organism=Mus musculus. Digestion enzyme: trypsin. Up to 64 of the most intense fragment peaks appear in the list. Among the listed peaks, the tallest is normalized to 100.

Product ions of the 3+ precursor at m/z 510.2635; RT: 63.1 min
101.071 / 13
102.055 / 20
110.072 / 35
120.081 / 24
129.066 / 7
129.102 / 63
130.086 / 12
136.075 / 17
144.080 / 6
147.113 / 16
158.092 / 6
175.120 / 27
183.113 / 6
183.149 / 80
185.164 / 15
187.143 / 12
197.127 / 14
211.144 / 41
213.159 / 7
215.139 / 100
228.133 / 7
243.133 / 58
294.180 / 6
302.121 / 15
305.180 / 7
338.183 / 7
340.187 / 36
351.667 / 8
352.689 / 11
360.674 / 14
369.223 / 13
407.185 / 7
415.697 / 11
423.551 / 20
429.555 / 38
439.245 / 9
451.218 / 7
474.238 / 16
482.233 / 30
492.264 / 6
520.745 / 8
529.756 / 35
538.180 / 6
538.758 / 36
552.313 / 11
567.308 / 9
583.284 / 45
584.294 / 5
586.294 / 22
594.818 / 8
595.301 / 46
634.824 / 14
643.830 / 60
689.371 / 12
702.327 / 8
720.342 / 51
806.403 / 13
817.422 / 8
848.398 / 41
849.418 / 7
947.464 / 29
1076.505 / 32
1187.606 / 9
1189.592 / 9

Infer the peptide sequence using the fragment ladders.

The precursor appears at m/z 510.2635 with charge 3+; its neutral mass is 1527.769 Da.

y ladder, starting at 19.018 for water plus a proton, read from the C-terminus:
y1 175.120: +156.102 = R
y2 338.183: +163.063 = Y
y4 482.233: +144.050 = a gap that fits G + S (order open)
y5 583.284: +101.051 = T
y6 720.342: +137.058 = H
y7 848.398: +128.056 = Q
y8 947.464: +99.066 = V
y9 1076.505: +129.041 = E
y10 1189.592: +113.087 = L/I
Last y ion to MH+: 339.18 = a gap that this step does not resolve

b series (read from the N-terminus; start 1.007, a proton):
b2 243.133: +242.126 = a gap that fits E + L/I, or K + N (order open)
b3 340.187: +97.054 = P

Reading, N- to C-terminus: [gap 242.126]PLEVQHT[gap 144.050]YR (unresolved stretches are given as masses). L stands for leucine or isoleucine, which have the same mass.

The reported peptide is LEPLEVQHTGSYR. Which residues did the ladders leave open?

242.126: LE, 242.127 by calculation
144.050: GS, 144.053 by calculation
The peptide's calculated mass is 1527.768 Da.

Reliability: 0.99
Assignments: 215.14 a2, 183.15 internal-PL-CO, 643.83 y11^2, 243.13 b2, 720.34 y6, 595.30 y10^2, 583.28 y5, 211.14 internal-PL, 848.40 y7, 429.56 y11^3, 340.19 b3, 538.76 y9^2, 110.07 immonium H, 529.76 y9-H2O^2, 1076.51 y9, 482.23 y4, 947.46 y8, 175.12 y1, 586.29 y10-H2O^2, 102.06 immonium E, 136.08 immonium Y, 474.24 y8^2, 634.82 y11-H2O^2, 360.67 y6^2, 101.07 immonium Q, 415.70 y7-H2O^2, 1189.59 y10, 351.67 y6-H2O^2, 702.33 y6-H2O, 338.18 y2, 228.13 internal-VQ, 158.09 y1-NH3